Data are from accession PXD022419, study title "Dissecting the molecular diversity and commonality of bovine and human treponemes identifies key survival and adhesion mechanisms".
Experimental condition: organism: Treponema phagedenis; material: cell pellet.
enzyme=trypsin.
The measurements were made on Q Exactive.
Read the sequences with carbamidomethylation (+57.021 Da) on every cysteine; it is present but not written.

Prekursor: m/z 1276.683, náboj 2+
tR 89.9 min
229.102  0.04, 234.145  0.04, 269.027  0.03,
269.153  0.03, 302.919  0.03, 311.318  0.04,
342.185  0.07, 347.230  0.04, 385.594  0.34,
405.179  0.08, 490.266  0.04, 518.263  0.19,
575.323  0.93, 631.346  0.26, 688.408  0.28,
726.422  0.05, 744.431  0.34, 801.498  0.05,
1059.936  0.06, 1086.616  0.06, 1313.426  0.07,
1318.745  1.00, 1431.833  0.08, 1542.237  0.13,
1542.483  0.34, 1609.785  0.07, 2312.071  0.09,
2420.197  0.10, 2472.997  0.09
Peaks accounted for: {"y2": 234.145, "y3": 347.230, "y5": 575.323, "y6": 688.408, "y7": 801.498, "y12": 1318.745, "y13": 1431.833, "internal-PM": 229.102, "internal-LPM": 342.185, "internal-PGSY": 405.179, "internal-PGSYL": 518.263, "internal-PGSYLI": 631.346}
Proposed peptide: VYNNGPESFLLPGSYLILPMISK (confidence 90%)
Modified residues: none
Elemental formula: C120H186N26O33S
Bond coverage: 7 of 22
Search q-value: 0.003
Protein: SpoIIE family protein phosphatase (FUT82_07455, A0A0B7GYD6)
Protein positions: 238-260
Neutral mass: 2551.351 Da